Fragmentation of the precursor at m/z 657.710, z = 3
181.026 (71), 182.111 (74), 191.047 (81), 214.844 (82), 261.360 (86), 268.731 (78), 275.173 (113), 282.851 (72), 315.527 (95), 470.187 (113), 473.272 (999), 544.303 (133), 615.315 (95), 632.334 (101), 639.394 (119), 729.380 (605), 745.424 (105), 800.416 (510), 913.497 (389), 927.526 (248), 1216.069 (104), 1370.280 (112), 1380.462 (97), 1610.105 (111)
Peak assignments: 729.380 y6, 800.416 y7, 913.497 y8, 927.526 b8-H2O, 470.187 PENE internal, 745.424 b6, 632.334 b5, 615.315 b5-NH3
Candidate: QYLNLLLSLIAPENELK - high
Calculated mass: 1970.1088 Da; Share of listed intensity explained: 47%; Source protein: ARF guanine-nucleotide exchange factor 2 (GEA2, P39993); Residues: 334-350; Protein's organism: Saccharomyces cerevisiae; Order not shown by the fragments: Q1-L5, L7-L9, P12-K17

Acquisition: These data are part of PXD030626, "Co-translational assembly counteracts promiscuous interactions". The sample originates from Saccharomyces cerevisiae. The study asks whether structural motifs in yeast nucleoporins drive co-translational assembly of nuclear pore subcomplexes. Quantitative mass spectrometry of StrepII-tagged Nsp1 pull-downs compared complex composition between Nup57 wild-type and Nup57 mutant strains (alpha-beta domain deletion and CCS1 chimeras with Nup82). Experimental condition: material: affinity pull-down eluate. Proteolysis was carried out with trypsin. Tandem mass spectra were obtained on Orbitrap Fusion Lumos. The peak lists were processed by MaxQuant, which moves fragments of known charge to their 1+ m/z.